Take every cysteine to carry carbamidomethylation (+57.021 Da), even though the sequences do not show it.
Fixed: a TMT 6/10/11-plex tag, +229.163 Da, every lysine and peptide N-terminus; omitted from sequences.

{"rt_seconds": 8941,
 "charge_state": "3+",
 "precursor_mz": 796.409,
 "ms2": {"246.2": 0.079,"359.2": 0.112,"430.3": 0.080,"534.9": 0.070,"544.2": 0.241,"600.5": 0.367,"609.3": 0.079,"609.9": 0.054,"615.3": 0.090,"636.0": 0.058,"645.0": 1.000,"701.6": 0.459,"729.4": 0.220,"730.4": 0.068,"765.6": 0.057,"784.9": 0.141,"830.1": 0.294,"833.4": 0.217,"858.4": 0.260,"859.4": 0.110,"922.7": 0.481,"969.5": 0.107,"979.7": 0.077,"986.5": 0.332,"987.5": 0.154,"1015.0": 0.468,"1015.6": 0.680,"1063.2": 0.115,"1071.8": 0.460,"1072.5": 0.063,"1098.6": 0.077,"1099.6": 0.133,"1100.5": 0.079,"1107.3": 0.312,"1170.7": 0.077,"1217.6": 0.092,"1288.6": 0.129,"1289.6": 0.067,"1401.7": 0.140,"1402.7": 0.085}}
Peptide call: ISDQCPSSLAIQENANALAR
Chance of being right: 99%
Could also be: nothing close
Modified residues: only the fixed ones
Formula: C96[13C]4H168N29[15N]O35S
Share of listed intensity explained: 79%
Protein's organism: Rattus norvegicus
Observed mass: 2386.205 Da
Stretches of unproven order: I1-C5, P6-L9, N16-A17
Fragment annotation: 246.2 (y(2) +AR), 359.2 (y(3) +L), 544.2 (y(5) +NA), 615.3 (y(6) +A), 729.4 (y(7) +N), 858.4 (y(8) +E), 986.5 (y(9) +Q), 1099.6 (y(10) +I), 1170.7 (y(11) +A), 833.4 (b(5)), 1217.6 (b(9)), 609.3 (b(9) 2+), 1288.6 (b(10) +A), 645.0 (b(10) 2+), 1401.7 (b(11) +I), 701.6 (b(11) 2+), 765.6 (b(12) 2+ +Q), 830.1 (b(13) 2+ +E), 922.7 (b(15) 2+ +NA), 1015.0 (b(17) 2+ +NA), 1071.8 (b(18) 2+ +L), 1107.3 (b(19) 2+ +A), 969.5 (y(9)-NH3), 636.0 (b(10)-H2O 2+), 730.4 (y(7) isotope), 859.4 (y(8) isotope), 987.5 (y(9) isotope), 1100.5 (y(10) isotope), 1289.6 (b(10) isotope), 1402.7 (b(11) isotope)

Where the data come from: Taxonomy: Rattus norvegicus. Conditions of this sample: strain: Han Wistar (RjHan:WI); time: 12 weeks on diet; diet: CDAA and CSAA animals mixed in one TMT plex. Proteins were proteolysed with trypsin. Peptides were fragmented with CID and the spectra were recorded on Orbitrap Fusion Lumos. Fragment m/z values are accurate only to about 0.5.